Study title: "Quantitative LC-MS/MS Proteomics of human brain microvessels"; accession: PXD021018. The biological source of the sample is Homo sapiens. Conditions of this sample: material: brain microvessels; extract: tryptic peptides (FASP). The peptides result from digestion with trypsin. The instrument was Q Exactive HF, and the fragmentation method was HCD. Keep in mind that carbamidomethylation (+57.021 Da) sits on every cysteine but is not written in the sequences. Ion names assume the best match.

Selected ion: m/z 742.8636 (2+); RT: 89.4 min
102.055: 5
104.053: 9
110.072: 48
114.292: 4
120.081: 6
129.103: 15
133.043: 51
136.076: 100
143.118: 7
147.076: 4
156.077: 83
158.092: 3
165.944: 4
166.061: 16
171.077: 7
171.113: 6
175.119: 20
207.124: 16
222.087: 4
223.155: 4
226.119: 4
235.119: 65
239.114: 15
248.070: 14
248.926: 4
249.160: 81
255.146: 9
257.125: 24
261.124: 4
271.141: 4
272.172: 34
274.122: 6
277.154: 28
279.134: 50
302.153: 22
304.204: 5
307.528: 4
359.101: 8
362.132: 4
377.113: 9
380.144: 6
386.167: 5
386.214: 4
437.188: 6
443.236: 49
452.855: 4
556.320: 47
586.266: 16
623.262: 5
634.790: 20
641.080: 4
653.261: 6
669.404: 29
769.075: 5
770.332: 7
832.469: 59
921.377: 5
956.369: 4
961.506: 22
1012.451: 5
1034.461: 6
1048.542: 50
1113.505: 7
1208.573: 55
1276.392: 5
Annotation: 175.12 [y1+ +R], 272.17 [y2+ +P], 386.21 [y3+ +N], 443.24 [y4+ +G], 556.32 [y5+ +L], 669.40 [y6+ +L], 832.47 [y7+ +Y], 961.51 [y8+ +E], 1048.54 [y9+ +S], 1208.57 [y10+ +C], 277.15 [b2+ +YL], 437.19 [b3+ +C], 653.26 [b5+ +SE], 158.09 [y1-NH3+], 255.15 [y2-NH3+], 249.16 [a2+], 143.12 [internal-LG-CO], 171.11 [internal-LG], 248.07 [internal-CS], 274.12 [internal-LC], 359.10 [internal-CSE-H2O], 362.13 [internal-SEY-H2O], 377.11 [internal-CSE], 380.14 [internal-SEY], 102.06 [immonium E], 133.04 [immonium C(cam)], 136.08 [immonium Y]
Assignment: YLCSEYLLGNPR
P(correct): 0.99
Modifications: only the fixed ones | Theoretical neutral mass: 1483.7129 Da | Mass error: -0.2 ppm | Cleavages seen: 10 of 11 | Observed mass: 1483.713 Da | Stretches of unproven order: Y1-L2